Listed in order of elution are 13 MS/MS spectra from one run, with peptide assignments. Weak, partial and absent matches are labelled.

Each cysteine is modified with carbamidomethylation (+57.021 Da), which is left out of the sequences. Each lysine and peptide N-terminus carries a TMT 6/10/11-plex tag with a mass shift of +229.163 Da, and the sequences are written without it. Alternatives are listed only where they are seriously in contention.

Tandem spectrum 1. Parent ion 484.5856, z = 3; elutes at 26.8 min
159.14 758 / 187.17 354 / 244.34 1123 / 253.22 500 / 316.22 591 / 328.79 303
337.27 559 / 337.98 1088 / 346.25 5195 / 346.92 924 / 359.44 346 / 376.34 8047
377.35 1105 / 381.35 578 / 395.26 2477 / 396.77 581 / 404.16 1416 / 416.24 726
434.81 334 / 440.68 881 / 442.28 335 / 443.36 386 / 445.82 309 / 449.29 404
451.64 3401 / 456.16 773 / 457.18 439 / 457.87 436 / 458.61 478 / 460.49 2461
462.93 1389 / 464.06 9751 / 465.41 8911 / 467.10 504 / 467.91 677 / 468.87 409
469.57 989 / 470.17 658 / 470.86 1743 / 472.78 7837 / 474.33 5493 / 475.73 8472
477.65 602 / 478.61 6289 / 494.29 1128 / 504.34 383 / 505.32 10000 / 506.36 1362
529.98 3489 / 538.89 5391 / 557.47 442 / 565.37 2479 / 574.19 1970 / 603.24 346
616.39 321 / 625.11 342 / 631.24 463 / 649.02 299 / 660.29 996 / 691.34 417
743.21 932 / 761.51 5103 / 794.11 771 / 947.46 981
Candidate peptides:
1) EEN[Deamidated]GTWEK (98%)
Calculated mass: 1450.7346 Da
Backbone bonds with an ion: 5 of 7
Ion assignments: 159.14 [immonium W] | 253.22 [y2++] | 346.25 [y3++] | 376.34 [y1] | 377.35 [y1 isotope] | 381.35 [b5++] | 396.77 [y4++] | 460.49 [a2] | 465.41 [b6-H2O++] | 474.33 [b6++] | 478.61 [prec-H2O+++] | 505.32 [y2] | 506.36 [y2 isotope] | 529.98 [b7-H2O++] | 538.89 [b7++] | 603.24 [b3] | 660.29 [b4] | 691.34 [y3] | 761.51 [b5] | 947.46 [b6]

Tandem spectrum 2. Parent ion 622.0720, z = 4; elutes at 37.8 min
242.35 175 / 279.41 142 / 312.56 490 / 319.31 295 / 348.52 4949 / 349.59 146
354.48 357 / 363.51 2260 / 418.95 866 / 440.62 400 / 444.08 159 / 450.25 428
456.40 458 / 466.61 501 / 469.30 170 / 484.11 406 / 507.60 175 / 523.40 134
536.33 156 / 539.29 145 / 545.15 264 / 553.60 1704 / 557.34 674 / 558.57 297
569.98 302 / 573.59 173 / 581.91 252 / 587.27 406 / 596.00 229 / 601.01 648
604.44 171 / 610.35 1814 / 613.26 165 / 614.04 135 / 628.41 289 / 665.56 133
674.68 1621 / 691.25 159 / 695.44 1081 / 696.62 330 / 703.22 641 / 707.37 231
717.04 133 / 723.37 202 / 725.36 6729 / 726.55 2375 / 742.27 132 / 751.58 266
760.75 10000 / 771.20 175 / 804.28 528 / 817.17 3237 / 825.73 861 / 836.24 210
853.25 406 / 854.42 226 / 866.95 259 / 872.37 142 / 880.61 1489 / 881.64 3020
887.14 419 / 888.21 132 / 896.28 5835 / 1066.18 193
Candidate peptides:
1) PRPDPSPEIEGDLQPATHGSR (90%)
Calculated mass: 2484.2560 Da
Backbone bonds with an ion: 11 of 20
Ion assignments: 319.31 [y3] | 348.52 [b4++] | 363.51 [y7++] | 456.40 [y4] | 553.60 [b8++] | 557.34 [y5] | 569.98 [y11++] | 628.41 [y6] | 674.68 [b10++] | 695.44 [b4] | 696.62 [b4 isotope] | 707.37 [y7-H2O] | 725.36 [y7] | 726.55 [y7 isotope] | 760.75 [b12++] | 804.28 [y15++] | 817.17 [b13++] | 896.28 [y17++]

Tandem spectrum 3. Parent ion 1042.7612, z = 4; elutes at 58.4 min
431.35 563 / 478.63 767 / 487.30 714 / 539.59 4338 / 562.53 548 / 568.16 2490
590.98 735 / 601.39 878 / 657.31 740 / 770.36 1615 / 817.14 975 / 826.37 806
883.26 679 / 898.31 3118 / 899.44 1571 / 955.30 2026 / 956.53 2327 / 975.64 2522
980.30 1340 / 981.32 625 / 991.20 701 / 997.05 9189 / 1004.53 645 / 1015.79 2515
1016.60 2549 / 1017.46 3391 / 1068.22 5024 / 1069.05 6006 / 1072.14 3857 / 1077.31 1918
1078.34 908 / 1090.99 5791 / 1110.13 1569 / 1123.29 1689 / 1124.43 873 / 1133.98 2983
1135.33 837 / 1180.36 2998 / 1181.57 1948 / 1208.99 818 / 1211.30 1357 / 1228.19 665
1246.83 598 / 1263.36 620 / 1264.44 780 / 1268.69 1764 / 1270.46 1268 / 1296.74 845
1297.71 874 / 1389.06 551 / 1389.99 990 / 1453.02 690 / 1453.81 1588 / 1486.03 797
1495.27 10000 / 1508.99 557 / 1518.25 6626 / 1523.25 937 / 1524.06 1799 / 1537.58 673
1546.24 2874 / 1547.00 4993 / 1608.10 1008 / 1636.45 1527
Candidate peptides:
1) AGEP[Oxidation]GLQGPAGP[Oxidation]P[Oxidation]GEKGEP[Oxidation]GDDGPSGAEGPPGPQGLAGQR (70%)
Ion assignments: 539.59 [y11++] | 657.31 [b5] | 826.37 [y8] | 883.26 [y9] | 898.31 [b7] | 899.44 [b7 isotope] | 955.30 [b8] | 975.64 [b16++] | 980.30 [y10] | 981.32 [y10 isotope] | 997.05 [y29+++] | 1015.79 [y30+++] | 1017.46 [y22++] | 1068.22 [b18++] | 1077.31 [y11] | 1078.34 [y11 isotope] | 1090.99 [y33+++] | 1110.13 [y24++] | 1123.29 [b10] | 1124.43 [b10 isotope] | 1180.36 [b11] | 1211.30 [b21++] | 1263.36 [y13] | 1268.69 [b22++] | 1296.74 [b23++] | 1389.06 [b25++] | 1453.02 [b27++] | 1523.25 [y30++] | 1546.24 [b29++]

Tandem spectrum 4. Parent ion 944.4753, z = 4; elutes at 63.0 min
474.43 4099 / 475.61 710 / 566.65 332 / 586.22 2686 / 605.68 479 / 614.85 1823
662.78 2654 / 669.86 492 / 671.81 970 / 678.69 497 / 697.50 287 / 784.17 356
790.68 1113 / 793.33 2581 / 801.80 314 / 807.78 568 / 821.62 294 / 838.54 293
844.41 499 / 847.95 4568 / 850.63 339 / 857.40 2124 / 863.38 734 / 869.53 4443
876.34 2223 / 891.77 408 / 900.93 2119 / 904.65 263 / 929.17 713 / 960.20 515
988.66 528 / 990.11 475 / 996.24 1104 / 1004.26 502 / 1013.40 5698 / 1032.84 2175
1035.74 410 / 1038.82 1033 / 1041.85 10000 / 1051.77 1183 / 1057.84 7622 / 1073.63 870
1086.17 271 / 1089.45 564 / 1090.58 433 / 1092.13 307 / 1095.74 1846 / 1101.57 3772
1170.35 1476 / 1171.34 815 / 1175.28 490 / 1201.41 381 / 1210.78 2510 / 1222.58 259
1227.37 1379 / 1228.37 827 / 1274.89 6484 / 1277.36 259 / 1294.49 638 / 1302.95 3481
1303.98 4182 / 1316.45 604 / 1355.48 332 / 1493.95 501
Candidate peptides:
1) GLP[Oxidation]GTP[Oxidation]GTDGP[Oxidation]KGASGPAGP[Oxidation]PGAQGPP[Oxidation]GLQGMP[Oxidation]GER (45%)
2) GLP[Oxidation]GTP[Oxidation]GTDGP[Oxidation]KGASGPAGPP[Oxidation]GAQGP[Oxidation]PGLQGMP[Oxidation]GER (25%)
Ion assignments under the best match: 474.43 [y4] | 475.61 [y4 isotope] | 586.22 [y11++] | 671.81 [b5] | 678.69 [y13++] | 790.68 [y7] | 793.33 [b12++] | 821.62 [b13++] | 857.40 [b14++] | 876.34 [y18++] | 900.93 [b15++] | 929.17 [b16++] | 960.20 [y20++] | 988.66 [y21++] | 1004.26 [b18-H2O++] | 1013.40 [b18++] | 1041.85 [b19++] | 1057.84 [b9] | 1073.63 [y10] | 1175.28 [b22++] | 1210.78 [b23++ or y12-NH3] | 1274.89 [y25++ or b24++]

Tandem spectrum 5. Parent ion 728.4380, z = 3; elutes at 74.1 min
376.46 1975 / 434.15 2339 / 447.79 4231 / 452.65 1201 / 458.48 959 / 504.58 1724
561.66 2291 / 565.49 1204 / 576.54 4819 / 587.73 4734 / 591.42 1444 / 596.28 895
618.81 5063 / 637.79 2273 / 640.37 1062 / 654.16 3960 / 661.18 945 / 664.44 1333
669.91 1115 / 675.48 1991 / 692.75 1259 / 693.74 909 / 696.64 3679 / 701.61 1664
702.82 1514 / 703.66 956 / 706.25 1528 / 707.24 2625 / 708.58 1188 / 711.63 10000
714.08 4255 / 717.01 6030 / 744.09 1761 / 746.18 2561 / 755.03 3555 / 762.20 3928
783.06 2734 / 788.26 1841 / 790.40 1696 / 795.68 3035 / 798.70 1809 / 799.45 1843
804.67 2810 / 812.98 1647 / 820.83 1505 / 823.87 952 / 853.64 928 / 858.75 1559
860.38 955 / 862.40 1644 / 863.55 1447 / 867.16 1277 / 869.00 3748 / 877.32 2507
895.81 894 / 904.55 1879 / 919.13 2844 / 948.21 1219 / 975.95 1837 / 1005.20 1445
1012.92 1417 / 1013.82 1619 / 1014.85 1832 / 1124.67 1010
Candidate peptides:
1) KPPLLNNADSVQ[Deamidated]AK (98%)
Calculated mass: 2182.2930 Da
Backbone bonds with an ion: 10 of 13
Ion assignments: 376.46 [y1] | 447.79 [b4++ or y2] | 504.58 [b5++] | 561.66 [b6++] | 576.54 [y3] | 587.73 [b1] | 618.81 [b7++] | 654.16 [b8++] | 675.48 [y4] | 711.63 [b9++] | 755.03 [b10++] | 795.68 [b11-H2O++] | 804.67 [b11++] | 869.00 [b12++]

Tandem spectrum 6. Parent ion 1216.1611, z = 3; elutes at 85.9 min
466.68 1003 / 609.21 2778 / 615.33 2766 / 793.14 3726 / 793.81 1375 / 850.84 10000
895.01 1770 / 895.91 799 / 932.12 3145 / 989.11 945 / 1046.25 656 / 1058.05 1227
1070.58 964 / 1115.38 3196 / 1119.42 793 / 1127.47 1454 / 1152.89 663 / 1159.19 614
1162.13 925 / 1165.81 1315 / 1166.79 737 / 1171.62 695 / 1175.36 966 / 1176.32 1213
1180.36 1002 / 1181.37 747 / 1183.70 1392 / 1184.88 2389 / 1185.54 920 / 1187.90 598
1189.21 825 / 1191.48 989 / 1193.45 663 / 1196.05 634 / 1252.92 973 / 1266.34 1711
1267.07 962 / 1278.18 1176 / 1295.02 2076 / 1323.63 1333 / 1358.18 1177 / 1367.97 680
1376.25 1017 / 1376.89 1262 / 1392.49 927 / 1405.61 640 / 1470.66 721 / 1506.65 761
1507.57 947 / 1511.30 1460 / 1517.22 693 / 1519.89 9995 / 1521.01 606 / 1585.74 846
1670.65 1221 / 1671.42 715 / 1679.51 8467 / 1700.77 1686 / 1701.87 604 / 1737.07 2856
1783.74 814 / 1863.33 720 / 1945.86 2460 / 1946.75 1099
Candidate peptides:
1) RGGDGYD[Dehydrated]GGYGGFDDYGGYNNYGYGNDGFDDR (45%)
2) RGGDGYDGGYGGFD[Dehydrated]DYGGYNNYGYGNDGFDDR (25%)
3) RGGD[Dehydrated]GYDGGYGGFDDYGGYNNYGYGNDGFDDR (15%)
Ion assignments under the best match: 466.68 [b7++] | 609.21 [y5] | 615.33 [b4] | 793.14 [b14++] | 850.84 [b15++] | 932.12 [b16++ or b7] | 1046.25 [b9] | 1115.38 [y10] | 1184.88 [b21++] | 1266.34 [b11 or b22++] | 1295.02 [b23++] | 1323.63 [b12] | 1358.18 [y25++] | 1376.89 [b24++] | 1392.49 [y12] | 1470.66 [b13] | 1506.65 [y13] | 1507.57 [y28-H2O++] | 1519.89 [b27++] | 1585.74 [b14] | 1670.65 [b30-NH3++ or b30-H2O++] | 1679.51 [b30++] | 1700.77 [b15] | 1701.87 [b15 isotope] | 1737.07 [b31++] | 1783.74 [y16]

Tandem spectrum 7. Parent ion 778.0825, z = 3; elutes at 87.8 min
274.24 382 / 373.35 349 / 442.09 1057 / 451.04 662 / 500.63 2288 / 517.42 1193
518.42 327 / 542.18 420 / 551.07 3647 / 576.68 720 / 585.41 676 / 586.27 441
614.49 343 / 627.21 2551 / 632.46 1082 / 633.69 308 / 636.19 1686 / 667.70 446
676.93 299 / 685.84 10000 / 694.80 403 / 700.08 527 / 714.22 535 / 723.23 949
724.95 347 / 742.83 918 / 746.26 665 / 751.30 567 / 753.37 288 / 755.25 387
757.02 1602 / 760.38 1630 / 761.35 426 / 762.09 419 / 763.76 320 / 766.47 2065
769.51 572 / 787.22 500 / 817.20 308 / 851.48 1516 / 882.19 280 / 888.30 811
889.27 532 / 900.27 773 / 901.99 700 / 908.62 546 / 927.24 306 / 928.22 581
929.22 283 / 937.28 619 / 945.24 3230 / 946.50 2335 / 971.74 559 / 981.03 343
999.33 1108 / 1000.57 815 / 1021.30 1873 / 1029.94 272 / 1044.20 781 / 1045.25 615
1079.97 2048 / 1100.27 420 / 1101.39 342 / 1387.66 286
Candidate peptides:
1) QEAAASLVTSTVGQQN[Deamidated]GSVVR (95%)
Calculated mass: 2331.2233 Da
Backbone bonds with an ion: 12 of 20
Ion assignments: 442.09 [y4-H2O] | 517.42 [y5] | 518.42 [y5 isotope] | 551.07 [b9++] | 632.46 [y6] | 636.19 [b11-H2O++ or b11-NH3++] | 685.84 [b12-H2O++ or b12-NH3++] | 700.08 [b5] | 723.23 [b13++] | 760.38 [y7] | 761.35 [y7 isotope] | 787.22 [b6] | 888.30 [y8] | 889.27 [y8 isotope] | 900.27 [b7] | 927.24 [y9-H2O] | 945.24 [y9] | 999.33 [b8] | 1021.30 [b19-H2O++ or b19-NH3++] | 1029.94 [b19++] | 1079.97 [b20++] | 1387.66 [b12]

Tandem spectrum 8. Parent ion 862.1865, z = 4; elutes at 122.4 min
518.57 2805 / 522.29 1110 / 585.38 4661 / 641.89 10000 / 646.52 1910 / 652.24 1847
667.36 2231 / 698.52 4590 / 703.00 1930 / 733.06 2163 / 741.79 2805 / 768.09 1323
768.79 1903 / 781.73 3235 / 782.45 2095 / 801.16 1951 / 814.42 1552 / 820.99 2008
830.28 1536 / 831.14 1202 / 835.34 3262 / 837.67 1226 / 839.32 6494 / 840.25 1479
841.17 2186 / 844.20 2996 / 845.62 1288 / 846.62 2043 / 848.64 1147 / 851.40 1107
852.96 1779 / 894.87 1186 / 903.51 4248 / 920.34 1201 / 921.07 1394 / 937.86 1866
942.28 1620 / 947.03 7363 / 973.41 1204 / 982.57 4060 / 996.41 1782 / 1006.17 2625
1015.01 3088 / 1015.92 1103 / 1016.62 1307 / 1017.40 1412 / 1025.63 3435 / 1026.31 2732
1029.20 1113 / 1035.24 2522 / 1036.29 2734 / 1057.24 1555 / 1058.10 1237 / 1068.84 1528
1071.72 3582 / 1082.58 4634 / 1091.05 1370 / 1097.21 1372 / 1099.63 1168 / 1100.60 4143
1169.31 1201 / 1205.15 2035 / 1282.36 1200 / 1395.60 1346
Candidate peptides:
1) YYGQN[Deamidated]GQQILSASQDGTLQSFSTVHEK (80%)
Ion assignments: 585.38 [a3] | 741.79 [y4] | 903.51 [y14++] | 947.03 [y15++] | 982.57 [y16++] | 1026.31 [y17++] | 1082.58 [y18++]

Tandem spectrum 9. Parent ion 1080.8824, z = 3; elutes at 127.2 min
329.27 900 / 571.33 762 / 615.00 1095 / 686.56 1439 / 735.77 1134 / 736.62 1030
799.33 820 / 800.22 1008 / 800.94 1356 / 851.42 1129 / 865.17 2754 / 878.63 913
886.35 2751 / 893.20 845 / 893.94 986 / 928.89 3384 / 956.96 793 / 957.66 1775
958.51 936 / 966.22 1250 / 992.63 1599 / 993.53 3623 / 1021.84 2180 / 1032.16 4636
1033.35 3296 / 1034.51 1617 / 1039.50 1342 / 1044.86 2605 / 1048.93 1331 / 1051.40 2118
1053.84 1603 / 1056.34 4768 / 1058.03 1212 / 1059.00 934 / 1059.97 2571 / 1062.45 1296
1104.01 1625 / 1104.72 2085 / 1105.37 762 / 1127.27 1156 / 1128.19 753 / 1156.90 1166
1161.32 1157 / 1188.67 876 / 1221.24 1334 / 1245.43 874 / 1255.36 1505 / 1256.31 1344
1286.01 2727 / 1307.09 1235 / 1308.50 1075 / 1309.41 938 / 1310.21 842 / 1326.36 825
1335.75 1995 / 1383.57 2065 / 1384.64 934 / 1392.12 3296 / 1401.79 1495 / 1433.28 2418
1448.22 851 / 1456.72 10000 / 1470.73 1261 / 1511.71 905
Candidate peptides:
1) RESAASGLGGLLEEEGAGAGAAQEEVLEPGR via the M+1 peak (98%)
Calculated mass: 3238.6269 Da
Backbone bonds with an ion: 17 of 30
Ion assignments: 329.27 [y3] | 571.33 [y5] | 615.00 [b11++] | 735.77 [b13++] | 799.33 [y7] | 800.22 [b14++] | 865.17 [b15++] | 893.20 [b16++] | 928.89 [b17++] | 957.66 [b18++] | 1021.84 [b20++] | 1056.34 [y9] | 1127.27 [y10] | 1128.19 [y10 isotope] | 1156.90 [b23++] | 1221.24 [b24++] | 1255.36 [y12] | 1256.31 [y12 isotope] | 1286.01 [b25++] | 1308.50 [y13-H2O] | 1309.41 [y13-H2O isotope] | 1326.36 [y13 or b26-H2O++] | 1383.57 [y14] | 1384.64 [y14 isotope] | 1392.12 [b27++] | 1456.72 [b28++] | 1470.73 [b13] | 1511.71 [y16]

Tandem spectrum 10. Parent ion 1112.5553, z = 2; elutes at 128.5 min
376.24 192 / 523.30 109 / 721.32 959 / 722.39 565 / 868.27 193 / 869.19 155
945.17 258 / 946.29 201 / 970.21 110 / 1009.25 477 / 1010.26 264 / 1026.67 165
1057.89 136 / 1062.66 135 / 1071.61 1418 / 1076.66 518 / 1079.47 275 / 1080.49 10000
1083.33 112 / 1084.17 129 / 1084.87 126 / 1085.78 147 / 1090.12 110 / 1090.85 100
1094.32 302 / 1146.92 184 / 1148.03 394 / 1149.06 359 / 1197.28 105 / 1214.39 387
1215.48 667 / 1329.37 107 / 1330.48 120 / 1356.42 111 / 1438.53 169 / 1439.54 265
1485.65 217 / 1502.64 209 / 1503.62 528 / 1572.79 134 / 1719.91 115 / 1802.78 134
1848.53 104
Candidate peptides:
1) QM[Oxidation]FGNADMNTFPTFK via the M+1 peak (65%)
2) QM[Oxidation]FGNADMN[Deamidated]TFPTFK (15%)
Ion assignments under the best match: 523.30 [y2] | 721.32 [y4] | 722.39 [y4 isotope] | 1009.25 [b7] | 1010.26 [b7 isotope] | 1214.39 [y8] | 1485.65 [b11-NH3] | 1502.64 [b11]

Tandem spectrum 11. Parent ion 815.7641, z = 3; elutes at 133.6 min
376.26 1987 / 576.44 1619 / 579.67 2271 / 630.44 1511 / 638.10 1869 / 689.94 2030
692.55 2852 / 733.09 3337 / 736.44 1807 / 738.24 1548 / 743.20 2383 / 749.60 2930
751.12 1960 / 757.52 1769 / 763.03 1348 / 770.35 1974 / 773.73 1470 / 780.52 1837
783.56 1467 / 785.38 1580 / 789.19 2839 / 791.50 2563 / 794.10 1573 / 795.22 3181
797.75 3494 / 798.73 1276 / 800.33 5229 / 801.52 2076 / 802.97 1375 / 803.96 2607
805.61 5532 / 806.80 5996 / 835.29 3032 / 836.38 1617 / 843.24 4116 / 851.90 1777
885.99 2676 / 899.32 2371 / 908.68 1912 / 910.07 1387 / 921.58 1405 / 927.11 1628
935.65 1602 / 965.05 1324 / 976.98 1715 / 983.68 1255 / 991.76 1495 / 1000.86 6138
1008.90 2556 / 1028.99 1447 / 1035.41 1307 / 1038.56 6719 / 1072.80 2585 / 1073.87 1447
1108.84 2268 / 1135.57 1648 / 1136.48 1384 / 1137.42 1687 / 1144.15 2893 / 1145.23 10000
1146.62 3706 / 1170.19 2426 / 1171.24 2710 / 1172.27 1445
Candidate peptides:
1) AESLIGVYPEQGDCVISK with a sodium ion in place of a proton (+21.982 Da) (unlocalised) (90%)
Ion assignments: 376.26 [y1] | 692.55 [y10++] | 743.20 [b5] | 773.73 [y11++] | 800.33 [b6] | 801.52 [b6 isotope] | 805.61 [b13++] | 835.29 [y5] | 836.38 [y5 isotope] | 851.90 [y13++] | 885.99 [b14++] | 899.32 [b7] | 908.68 [y14++] | 965.05 [y15++] | 991.76 [b16++] | 1035.41 [b17++] | 1072.80 [y17++]

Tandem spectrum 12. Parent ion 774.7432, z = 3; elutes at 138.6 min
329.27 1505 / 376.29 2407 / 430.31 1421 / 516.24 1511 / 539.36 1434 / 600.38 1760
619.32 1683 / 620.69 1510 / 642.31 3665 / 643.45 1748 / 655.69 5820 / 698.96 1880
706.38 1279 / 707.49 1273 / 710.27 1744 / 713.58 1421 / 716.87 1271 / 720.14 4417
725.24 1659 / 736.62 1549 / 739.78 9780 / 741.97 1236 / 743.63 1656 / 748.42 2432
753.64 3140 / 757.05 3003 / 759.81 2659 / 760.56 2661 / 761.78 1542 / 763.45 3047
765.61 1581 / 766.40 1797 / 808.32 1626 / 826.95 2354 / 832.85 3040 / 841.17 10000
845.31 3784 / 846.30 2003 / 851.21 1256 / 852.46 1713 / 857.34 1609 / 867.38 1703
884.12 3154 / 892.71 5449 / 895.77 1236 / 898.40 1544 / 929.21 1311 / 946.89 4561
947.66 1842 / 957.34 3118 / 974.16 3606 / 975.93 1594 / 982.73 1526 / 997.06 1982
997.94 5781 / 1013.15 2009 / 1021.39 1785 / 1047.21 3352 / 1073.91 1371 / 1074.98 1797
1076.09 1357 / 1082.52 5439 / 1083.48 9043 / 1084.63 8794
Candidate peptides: unidentified

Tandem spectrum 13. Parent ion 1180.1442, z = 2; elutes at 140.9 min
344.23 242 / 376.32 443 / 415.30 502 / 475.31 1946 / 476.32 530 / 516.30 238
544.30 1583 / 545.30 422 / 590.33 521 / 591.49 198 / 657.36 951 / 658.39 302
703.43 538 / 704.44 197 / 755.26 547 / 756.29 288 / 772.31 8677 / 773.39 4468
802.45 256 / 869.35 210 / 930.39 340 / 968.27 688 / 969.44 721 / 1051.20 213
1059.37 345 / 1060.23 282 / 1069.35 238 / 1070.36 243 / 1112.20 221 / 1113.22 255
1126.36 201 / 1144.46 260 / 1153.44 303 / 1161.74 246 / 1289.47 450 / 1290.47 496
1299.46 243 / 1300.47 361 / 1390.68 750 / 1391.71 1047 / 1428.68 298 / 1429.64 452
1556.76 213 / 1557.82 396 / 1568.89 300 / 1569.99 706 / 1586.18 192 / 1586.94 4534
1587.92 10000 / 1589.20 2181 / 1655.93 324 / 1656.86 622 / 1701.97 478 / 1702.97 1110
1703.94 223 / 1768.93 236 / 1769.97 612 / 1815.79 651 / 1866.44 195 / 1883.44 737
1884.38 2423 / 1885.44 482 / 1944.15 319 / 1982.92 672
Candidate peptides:
1) NAELDPVTTEEQVLDVK via the M+1 peak (99%)
Calculated mass: 2357.2732 Da
Backbone bonds with an ion: 15 of 16
Ion assignments: 344.23 [b1] | 376.32 [y1] | 415.30 [b2] | 475.31 [y2] | 476.32 [y2 isotope] | 516.30 [a3] | 544.30 [b3] | 545.30 [b3 isotope] | 590.33 [y3] | 591.49 [y3 isotope] | 657.36 [b4] | 658.39 [b4 isotope] | 703.43 [y4] | 704.44 [y4 isotope] | 755.26 [b5-NH3] | 756.29 [b5-NH3 isotope] | 772.31 [b5] | 773.39 [b5 isotope] | 802.45 [y5] | 869.35 [b6] | 930.39 [y6] | 1069.35 [b8] | 1153.44 [b9-NH3] | 1299.46 [b10] | 1390.68 [y10] | 1428.68 [b11] | 1556.76 [b12] | 1568.89 [y12-H2O] | 1586.94 [y12] | 1655.93 [b13] | 1701.97 [y13] | 1768.93 [b14] | 1944.15 [y15] | 1982.92 [b16]

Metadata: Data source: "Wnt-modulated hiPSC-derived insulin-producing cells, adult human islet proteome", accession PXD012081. Sample organism: Homo sapiens. Conditions of this sample: run type: fraction series; material: hiPSC-derived pancreatic endocrine cells and adult pancreatic islets (mixed in TMT pool); extract: basic pH reversed-phase peptide fraction. Proteolysis was carried out with trypsin. Instrument = Orbitrap Fusion; fragmentation = CID. Fragments were measured at unit resolution, so match them within 0.5 m/z.